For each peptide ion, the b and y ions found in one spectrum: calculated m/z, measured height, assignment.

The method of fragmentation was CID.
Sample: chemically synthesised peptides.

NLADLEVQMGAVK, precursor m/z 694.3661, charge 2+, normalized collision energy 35
	'228.134': 200 b2
	'246.181': 60 y2
	'299.171': 170 b3
	'317.218': 110 y3
	'374.240': 210 y4
	'414.198': 160 b4
	'487.771': 40 y9++
	'505.280': 370 y5
	'527.282': 290 b5
	'580.803': 130 y11++
	'633.339': 540 y6
	'637.345': 120 y12++
	'656.325': 370 b6
	'732.407': 590 y7
	'755.393': 330 b7
	'861.450': 800 y8
	'883.452': 210 b8
	'974.534': 410 y9
	'1014.492': 190 b9
	'1071.514': 210 b10
	'1089.561': 840 y10
	'1142.551': 260 b11
	'1160.598': 1000 y11
	'1241.620': 320 b12

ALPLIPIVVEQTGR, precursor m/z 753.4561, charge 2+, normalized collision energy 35
	'282.181': 20 b3
	'395.265': 110 b4
	'461.247': 20 y4
	'508.349': 280 b5
	'590.289': 20 y5
	'661.396': 1000 y12++
	'689.358': 40 y6
	'718.486': 10 b7
	'788.426': 10 y7
	'817.555': 20 b8
	'916.623': 20 b9
	'998.563': 700 y9
	'1045.666': 10 b10
	'1111.647': 40 y10
	'1321.784': 10 y12

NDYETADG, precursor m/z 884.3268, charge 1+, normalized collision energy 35
	'363.151': 10 y4
	'393.140': 50 b3
	'492.194': 40 y5
	'522.183': 200 b4
	'623.231': 250 b5
	'655.257': 90 y6
	'694.268': 730 b6
	'770.284': 20 y7
	'809.295': 1000 b7

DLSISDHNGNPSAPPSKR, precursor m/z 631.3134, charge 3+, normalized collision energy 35
	'229.118': 80 b2
	'244.153': 20 y4++
	'292.679': 220 y5++
	'316.150': 70 b3
	'328.198': 40 y6++
	'371.714': 10 y7++
	'390.246': 30 y3
	'420.240': 370 y8++
	'429.234': 20 b4
	'470.212': 20 b9++
	'477.262': 30 y9++
	'487.299': 140 y4
	'505.773': 60 y10++
	'516.266': 30 b5
	'527.233': 50 b10++
	'562.794': 60 y11++
	'575.760': 50 b11++
	'584.352': 940 y5
	'619.276': 290 b12++
	'654.794': 30 b13++
	'655.389': 250 y6
	'688.837': 110 y13++
	'703.321': 20 b14++
	'732.353': 680 y14++
	'742.421': 120 y7
	'751.847': 40 b15++
	'768.352': 30 b7
	'788.895': 280 y15++
	'832.411': 1000 y16++
	'839.473': 200 y8
	'859.411': 10 b17++
	'882.395': 20 b8
	'888.953': 10 y17++
	'939.417': 30 b9
	'1010.538': 20 y10
	'1053.460': 290 b10
	'1308.582': 50 b13

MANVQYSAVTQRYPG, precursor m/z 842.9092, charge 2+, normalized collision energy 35
	'317.128': 30 b3
	'336.155': 60 y3
	'410.719': 110 y7++
	'416.196': 50 b4
	'492.257': 150 y4
	'544.255': 20 b5
	'571.285': 50 y10++
	'620.315': 100 y5
	'635.315': 80 y11++
	'675.335': 430 b12++
	'684.849': 70 y12++
	'707.318': 100 b6
	'721.363': 310 y6
	'756.867': 1000 b13++
	'777.389': 120 y14++
	'794.350': 210 b7
	'805.393': 230 b14++
	'820.431': 440 y7
	'865.387': 30 b8
	'891.468': 110 y8
	'964.456': 180 b9
	'978.500': 170 y9
	'1065.503': 60 b10
	'1141.564': 100 y10
	'1193.562': 60 b11
	'1269.622': 110 y11
	'1349.663': 110 b12
	'1368.691': 20 y12
	'1512.726': 290 b13

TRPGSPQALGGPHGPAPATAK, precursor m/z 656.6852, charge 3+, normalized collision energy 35
	'195.621': 20 y4++
	'206.619': 10 b4++
	'218.150': 50 y2
	'244.147': 30 y5++
	'258.156': 130 b2
	'279.666': 10 y6++
	'298.661': 20 b6++
	'319.198': 70 y3
	'328.192': 20 y7++
	'355.209': 70 b3
	'356.703': 20 y8++
	'362.690': 30 b7++
	'390.235': 20 y4
	'398.209': 170 b8++
	'412.230': 30 b4
	'425.233': 80 y9++
	'454.751': 190 b9++
	'473.759': 100 y10++
	'483.262': 110 b10++
	'487.287': 360 y5
	'499.262': 240 b5
	'502.270': 140 y11++
	'511.773': 70 b11++
	'530.780': 280 y12++
	'558.325': 50 y6
	'560.299': 60 b12++
	'587.322': 120 y13++
	'596.315': 50 b6
	'622.841': 90 y14++
	'628.828': 580 b13++
	'686.870': 20 y15++
	'705.865': 40 b15++
	'712.399': 550 y8
	'724.374': 90 b7
	'735.397': 140 y16++
	'741.384': 1000 b16++
	'778.913': 50 y17++
	'789.910': 50 b17++
	'795.411': 240 b8
	'807.423': 60 y18++
	'825.429': 600 b18++
	'849.458': 110 y9
	'855.950': 950 y19++
	'875.953': 330 b19++
	'908.495': 210 b9
	'911.471': 570 b20++
	'946.510': 80 y10
	'965.516': 190 b10
	'1003.532': 60 y11
	'1022.538': 270 b11
	'1060.553': 220 y12
	'1119.591': 20 b12
	'1173.637': 30 y13
	'1244.675': 20 y14
	'1256.649': 60 b13
	'1313.671': 30 b14
	'1481.761': 10 b16

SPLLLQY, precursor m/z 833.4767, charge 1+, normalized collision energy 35
	'298.176': 150 b3
	'310.140': 30 y2
	'411.260': 420 b4
	'423.224': 80 y3
	'524.344': 890 b5
	'536.308': 60 y4
	'649.392': 30 y5
	'652.403': 1000 b6
	'746.445': 10 y6

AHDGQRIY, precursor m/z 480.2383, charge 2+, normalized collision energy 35
	'182.081': 50 y1
	'209.103': 470 b2
	'295.165': 50 y2
	'324.130': 220 b3
	'333.159': 80 b6++
	'376.190': 250 y6++
	'381.152': 50 b4
	'389.701': 410 b7++
	'444.720': 570 y7++
	'451.266': 70 y3
	'509.210': 30 b5
	'579.325': 50 y4
	'636.346': 430 y5
	'665.311': 30 b6
	'751.373': 1000 y6
	'778.395': 50 b7

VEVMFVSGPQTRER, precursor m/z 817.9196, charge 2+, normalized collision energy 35
	'304.162': 20 y2
	'328.187': 70 b3
	'422.225': 40 y7++
	'459.227': 30 b4
	'460.263': 30 y3
	'465.741': 20 y8++
	'515.275': 60 y9++
	'561.310': 70 y4
	'588.810': 60 y10++
	'606.296': 90 b5
	'654.330': 120 y11++
	'666.342': 10 b12++
	'689.369': 80 y5
	'703.864': 1000 y12++
	'705.364': 80 b6
	'730.864': 60 b13++
	'768.385': 40 y13++
	'786.422': 220 y6
	'792.396': 30 b7
	'843.443': 60 y7
	'849.417': 10 b8
	'930.475': 120 y8
	'946.470': 20 b9
	'1029.544': 50 y9
	'1176.612': 30 y10
	'1307.652': 10 y11
	'1331.678': 30 b12
	'1460.720': 200 b13

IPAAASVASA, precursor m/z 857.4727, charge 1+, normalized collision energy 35
	'282.181': 27 b3
	'353.218': 135 b4
	'424.255': 351 b5
	'434.225': 27 y5
	'505.262': 41 y6
	'511.287': 216 b6
	'576.299': 81 y7
	'610.356': 959 b7
	'647.336': 27 y8
	'681.393': 1000 b8
	'744.389': 108 y9
	'768.425': 270 b9

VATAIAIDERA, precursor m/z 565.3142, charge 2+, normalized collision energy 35
	'171.113': 20 b2
	'246.156': 30 y2
	'272.160': 50 b3
	'302.158': 10 y5++
	'343.198': 100 b4
	'375.199': 180 y3
	'394.219': 30 y7++
	'429.738': 40 y8++
	'456.282': 380 b5
	'480.261': 210 y9++
	'490.226': 460 y4
	'515.780': 40 y10++
	'520.790': 390 b10++
	'527.319': 350 b6
	'603.310': 550 y5
	'640.403': 210 b7
	'674.347': 1000 y6
	'755.430': 100 b8
	'787.431': 340 y7
	'858.468': 90 y8
	'884.472': 30 b9
	'959.516': 160 y9

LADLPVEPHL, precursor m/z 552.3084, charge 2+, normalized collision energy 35
	'185.128': 50 b2
	'300.155': 310 b3
	'346.192': 60 y6++
	'366.214': 90 y3
	'402.734': 20 y7++
	'413.239': 440 b4
	'460.248': 20 y8++
	'486.761': 50 b9++
	'495.256': 60 y4
	'510.292': 30 b5
	'594.325': 30 y5
	'609.361': 40 b6
	'691.377': 1000 y6
	'738.403': 50 b7
	'804.461': 50 y7
	'919.488': 160 y8

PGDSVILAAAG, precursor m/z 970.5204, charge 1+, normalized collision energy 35
	'357.140': 20 b4
	'456.209': 60 b5
	'515.319': 20 y6
	'569.293': 170 b6
	'614.387': 10 y7
	'682.377': 160 b7
	'701.419': 10 y8
	'753.414': 410 b8
	'824.451': 740 b9
	'873.468': 80 y10
	'895.488': 1000 b10